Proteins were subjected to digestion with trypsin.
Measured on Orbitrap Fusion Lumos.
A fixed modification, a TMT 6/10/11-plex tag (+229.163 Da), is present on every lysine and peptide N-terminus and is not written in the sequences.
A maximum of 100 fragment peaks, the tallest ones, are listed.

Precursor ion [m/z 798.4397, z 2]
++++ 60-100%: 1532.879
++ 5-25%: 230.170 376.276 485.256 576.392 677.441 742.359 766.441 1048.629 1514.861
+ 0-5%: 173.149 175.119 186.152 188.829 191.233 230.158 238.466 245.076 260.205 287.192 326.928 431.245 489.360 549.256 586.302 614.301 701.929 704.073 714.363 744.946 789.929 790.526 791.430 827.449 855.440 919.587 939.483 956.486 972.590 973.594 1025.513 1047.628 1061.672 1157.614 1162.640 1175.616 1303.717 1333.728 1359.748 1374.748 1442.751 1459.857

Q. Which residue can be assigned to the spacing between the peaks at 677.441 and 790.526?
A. The two peaks differ by 113.085; this matches leucine or isoleucine (L/I), residue mass 113.084.

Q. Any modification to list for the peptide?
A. Yes. Mods: oxidation on M2.

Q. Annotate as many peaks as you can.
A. 230.170 [intact tag]; 287.192 [b1]; 376.276 [y1]; 485.256 [b3-CH4SO]; 489.360 [y2]; 549.256 [b3]; 576.392 [y3]; 614.301 [b4-CH4SO]; 677.441 [y4]; 742.359 [b5-CH4SO]; 766.441 [parent-CH4SO^2]; 789.929 [parent-NH3^2]; 790.526 [y5]; 855.440 [b6-CH4SO]; 956.486 [b7-CH4SO]; 1047.628 [y7]

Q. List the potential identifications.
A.
1. GM[+15.9949]DEQLTSLK	0.99

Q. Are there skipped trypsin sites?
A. Zero missed sites.

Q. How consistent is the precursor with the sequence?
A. The mass error is +0.4 ppm, as the calculated m/z is 798.4394.